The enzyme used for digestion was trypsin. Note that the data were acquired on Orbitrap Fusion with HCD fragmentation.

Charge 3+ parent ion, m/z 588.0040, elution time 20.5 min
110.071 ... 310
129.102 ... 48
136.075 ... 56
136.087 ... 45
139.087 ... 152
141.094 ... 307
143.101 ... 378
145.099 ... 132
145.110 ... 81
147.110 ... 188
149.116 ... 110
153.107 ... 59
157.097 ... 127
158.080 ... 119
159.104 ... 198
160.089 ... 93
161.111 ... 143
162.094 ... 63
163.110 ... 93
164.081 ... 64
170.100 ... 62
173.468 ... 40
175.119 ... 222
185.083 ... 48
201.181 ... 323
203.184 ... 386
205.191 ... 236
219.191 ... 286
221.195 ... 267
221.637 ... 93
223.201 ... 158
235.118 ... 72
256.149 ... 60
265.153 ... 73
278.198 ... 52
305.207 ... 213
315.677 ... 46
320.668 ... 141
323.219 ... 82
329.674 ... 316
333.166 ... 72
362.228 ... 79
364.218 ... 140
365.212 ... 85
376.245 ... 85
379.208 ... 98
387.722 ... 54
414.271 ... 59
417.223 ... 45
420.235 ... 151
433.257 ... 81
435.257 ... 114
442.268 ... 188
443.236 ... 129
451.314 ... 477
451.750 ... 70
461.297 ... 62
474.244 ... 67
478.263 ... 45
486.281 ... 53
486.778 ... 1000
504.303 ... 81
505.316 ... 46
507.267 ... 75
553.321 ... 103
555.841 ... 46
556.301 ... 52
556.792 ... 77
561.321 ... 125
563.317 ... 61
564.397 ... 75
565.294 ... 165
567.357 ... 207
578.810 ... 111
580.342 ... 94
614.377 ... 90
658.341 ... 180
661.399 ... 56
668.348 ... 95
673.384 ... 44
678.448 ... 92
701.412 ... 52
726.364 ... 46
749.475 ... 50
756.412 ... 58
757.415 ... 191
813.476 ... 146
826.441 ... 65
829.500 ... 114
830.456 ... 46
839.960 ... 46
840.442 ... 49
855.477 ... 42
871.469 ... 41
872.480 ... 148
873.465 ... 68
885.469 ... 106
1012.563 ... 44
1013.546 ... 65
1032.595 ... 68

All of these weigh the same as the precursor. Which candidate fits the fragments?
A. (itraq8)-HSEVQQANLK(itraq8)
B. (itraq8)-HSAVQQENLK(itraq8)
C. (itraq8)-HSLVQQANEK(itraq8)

It's A: (itraq8)-HSEVQQANLK(itraq8). Tally of matched b and y ions: 14 for A, 7 for B and 5 for C.

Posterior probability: 99%
Peak identities:
y1	451.314
y2	564.397
y3	678.448
y4	749.475
b1	442.268
b1^2	221.637
b2^2	265.153
b3	658.341
b3^2	329.674
b4	757.415
b4^2	379.208
b5	885.469
b5^2	443.236
b6^2	507.267
b2-18^2	256.149
b3-18^2	320.668
a1	414.271
immonium H	110.071